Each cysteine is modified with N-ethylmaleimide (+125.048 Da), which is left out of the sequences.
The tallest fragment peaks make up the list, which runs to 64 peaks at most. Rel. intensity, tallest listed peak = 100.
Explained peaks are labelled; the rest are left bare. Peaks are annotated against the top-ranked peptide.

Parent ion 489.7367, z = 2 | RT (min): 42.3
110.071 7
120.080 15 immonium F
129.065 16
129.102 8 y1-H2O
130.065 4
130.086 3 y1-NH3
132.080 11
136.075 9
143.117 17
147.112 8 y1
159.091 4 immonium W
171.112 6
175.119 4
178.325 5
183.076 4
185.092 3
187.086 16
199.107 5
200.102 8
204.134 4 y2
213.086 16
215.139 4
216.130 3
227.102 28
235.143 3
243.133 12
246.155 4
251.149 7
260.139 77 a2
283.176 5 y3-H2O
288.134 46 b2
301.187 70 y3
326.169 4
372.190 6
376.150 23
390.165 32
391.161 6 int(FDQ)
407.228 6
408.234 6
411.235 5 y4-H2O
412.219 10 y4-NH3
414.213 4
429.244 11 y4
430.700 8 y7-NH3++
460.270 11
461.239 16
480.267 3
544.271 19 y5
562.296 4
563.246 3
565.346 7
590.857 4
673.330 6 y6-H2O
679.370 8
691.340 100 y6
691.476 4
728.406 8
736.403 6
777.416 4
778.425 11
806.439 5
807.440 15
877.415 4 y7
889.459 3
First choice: TWFDQPGK
Est. probability: 0.99
Modifications: none; Elemental formula: C46H63N11O13; Calculated mass: 977.4607 Da; Error: -1.9 ppm; Cleavages seen: 7 of 7; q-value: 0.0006; Neutral mass: 977.459 Da

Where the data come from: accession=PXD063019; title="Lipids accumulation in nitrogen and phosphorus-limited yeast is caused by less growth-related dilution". Species listed for the study: Yarrowia lipolytica and Rhodotorula toruloides. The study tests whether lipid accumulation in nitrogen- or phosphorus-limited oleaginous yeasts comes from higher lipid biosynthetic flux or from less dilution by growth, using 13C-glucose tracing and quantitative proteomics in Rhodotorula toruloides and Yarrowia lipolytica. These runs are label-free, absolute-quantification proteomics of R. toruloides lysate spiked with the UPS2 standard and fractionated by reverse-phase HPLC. Recorded for this sample: strain: IFO0880; material: cells; method: label-free data-dependent acquisition, Orbitrap Fusion Lumos. Proteins were proteolysed with trypsin. The spectra were recorded with HCD fragmentation.